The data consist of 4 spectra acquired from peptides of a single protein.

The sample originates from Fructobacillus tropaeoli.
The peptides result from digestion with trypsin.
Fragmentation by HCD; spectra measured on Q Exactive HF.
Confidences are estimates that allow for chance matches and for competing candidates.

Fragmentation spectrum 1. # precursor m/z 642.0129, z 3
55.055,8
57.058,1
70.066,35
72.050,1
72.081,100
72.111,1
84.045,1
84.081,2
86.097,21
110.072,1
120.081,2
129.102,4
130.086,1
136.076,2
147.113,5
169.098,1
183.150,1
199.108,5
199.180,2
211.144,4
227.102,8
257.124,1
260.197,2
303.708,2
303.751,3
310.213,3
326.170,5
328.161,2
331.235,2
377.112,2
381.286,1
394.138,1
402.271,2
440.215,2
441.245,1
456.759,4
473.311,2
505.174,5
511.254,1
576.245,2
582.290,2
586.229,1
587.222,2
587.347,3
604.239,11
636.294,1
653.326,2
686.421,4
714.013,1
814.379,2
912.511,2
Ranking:
* M(+15.99)NDQVPLVVPEVNAAALK, 99%
Annotation: y1 147.113; y2 260.197; y3 331.235; y4 402.271; y5 473.311; y6 587.347; y7 686.421; y9 912.511; y9 2+ 456.759; b3 377.112; b4 505.174; b5 604.239; b7 814.379; y1-H2O 129.102; y1-NH3 130.086; b5-H2O 586.229; b5-NH3 587.222; a5 576.245; int(PL-CO) 183.150; int(PE-CO) 199.108; int(PL) 211.144; int(PE) 227.102; int(NAA) 257.124; int(VPL) 310.213; int(VPE) 326.170; int(NAAA) 328.161; int(DQVP) 440.215; int(PEVNA) 511.254; int(PEVNAA) 582.290; imm. P 70.066; imm. V 72.081; imm. E-H2O 84.045; imm. K-NH3 84.081; imm. L/I 86.097

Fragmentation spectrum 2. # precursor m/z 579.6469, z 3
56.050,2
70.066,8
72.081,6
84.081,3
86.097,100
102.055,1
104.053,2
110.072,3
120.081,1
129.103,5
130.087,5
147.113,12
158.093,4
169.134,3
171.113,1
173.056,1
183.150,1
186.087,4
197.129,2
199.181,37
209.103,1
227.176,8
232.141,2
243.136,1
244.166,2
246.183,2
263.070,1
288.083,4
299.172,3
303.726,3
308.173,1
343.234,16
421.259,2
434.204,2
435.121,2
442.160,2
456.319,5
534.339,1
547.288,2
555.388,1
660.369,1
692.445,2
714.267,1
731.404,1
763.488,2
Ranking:
* LLGDDM(+15.99)AELAHVLPVK, 99%
Annotation: y1 147.113; y2 246.183; y3 343.234; y4 456.319; y5 555.388; y6 692.445; y7 763.488; b2 227.176; y1-H2O 129.103; y1-NH3 130.087; a2 199.181; int(PV-CO) 169.134; int(LG) 171.113; int(GD) 173.056; int(PV) 197.129; int(AH) 209.103; int(EL) 243.136; int(DM(+15.99)) 263.070; int(GDD) 288.083; int(AHV) 308.173; int(LAHV) 421.259; int(GDDM(+15.99)) 435.121; imm. P 70.066; imm. V 72.081; imm. K-NH3 84.081; imm. L/I 86.097; imm. E 102.055; imm. M 104.053; imm. H 110.072
Probable second peptide in the scan: NALEALISDGR/2 at m/z 579.81, with b2 186.087; y2 232.141; b3 299.172; y4 434.204; y5 547.288; y6 660.369; y7 731.404

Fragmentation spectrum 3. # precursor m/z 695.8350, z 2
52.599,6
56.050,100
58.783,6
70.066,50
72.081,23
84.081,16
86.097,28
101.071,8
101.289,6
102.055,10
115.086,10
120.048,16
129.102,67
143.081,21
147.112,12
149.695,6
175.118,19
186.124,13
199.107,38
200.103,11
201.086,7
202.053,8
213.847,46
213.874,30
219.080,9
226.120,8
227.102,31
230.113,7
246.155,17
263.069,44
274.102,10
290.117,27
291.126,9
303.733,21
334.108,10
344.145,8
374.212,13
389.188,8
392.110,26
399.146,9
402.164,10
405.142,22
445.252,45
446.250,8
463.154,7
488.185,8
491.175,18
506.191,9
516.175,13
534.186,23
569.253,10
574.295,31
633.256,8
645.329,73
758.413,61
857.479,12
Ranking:
* AAM(+15.99)DEVLAEAQAR, 99%
Annotation: y1 175.118; y2 246.155; y3 374.212; y4 445.252; y5 574.295; y6 645.329; y7 758.413; y8 857.479; b2 143.081; b3 290.117; b4 405.142; b5 534.186; b6 633.256; b3-CH4SO 226.120; b5-H2O 516.175; b6-CH4SO 569.253; a2 115.086; a5 506.191; int(AM(+15.99)D) 334.108; int(DEV) 344.145; int(M(+15.99)DE) 392.110; imm. V 72.081; imm. L/I 86.097; imm. Q 101.071; imm. E 102.055

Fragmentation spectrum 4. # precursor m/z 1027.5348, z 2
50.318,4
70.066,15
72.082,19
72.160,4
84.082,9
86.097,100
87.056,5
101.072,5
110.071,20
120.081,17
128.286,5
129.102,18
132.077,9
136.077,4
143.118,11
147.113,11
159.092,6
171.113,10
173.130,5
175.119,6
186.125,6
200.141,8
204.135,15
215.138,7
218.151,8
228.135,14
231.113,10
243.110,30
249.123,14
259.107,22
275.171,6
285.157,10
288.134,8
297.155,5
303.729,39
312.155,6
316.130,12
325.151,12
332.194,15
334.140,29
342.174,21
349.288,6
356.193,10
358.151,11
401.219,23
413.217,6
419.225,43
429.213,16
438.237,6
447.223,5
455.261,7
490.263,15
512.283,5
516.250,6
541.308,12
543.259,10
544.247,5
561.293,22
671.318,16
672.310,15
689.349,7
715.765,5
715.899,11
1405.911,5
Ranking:
* EFGLNQVIISTYQAASGAGK, 99%
Annotation: y1 147.113; y2 204.135; y3 275.171; y4 332.194; y5 419.225; y6 490.263; y7 561.293; y8 689.349; b3 334.140; b4 447.223; y1-H2O 129.102; y2-H2O 186.125; y5-H2O 401.219; b2-H2O 259.107; b3-H2O 316.130; b4-H2O 429.213; b5-H2O 543.259; b5-NH3 544.247; b6-H2O 671.318; a2 249.123; int(GL-CO) 143.118; int(GL) 171.113; int(LN-CO) 200.141; int(LN) 228.135; int(NQ) 243.110; int(GLN) 285.157; int(NQV) 342.174; int(LNQ) 356.193; int(GLNQ) 413.217; int(LNQV) 455.261; imm. V 72.082; imm. K-NH3 84.082; imm. L/I 86.097; imm. N 87.056; imm. Q 101.072; imm. F 120.081; imm. Y 136.077

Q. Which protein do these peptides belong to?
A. Aspartate-semialdehyde dehydrogenase (asd, A0A3F3GXW5).

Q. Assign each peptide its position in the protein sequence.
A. MNDQVPLVVPEVNAAALK (104-121), EFGLNQVIISTYQAASGAGK (147-166), AAMDEVLAEAQAR (167-179), LLGDDMAELAHVLPVK (180-195).

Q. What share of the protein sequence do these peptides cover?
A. The protein has 363 residues and they cover 67 of them (18%).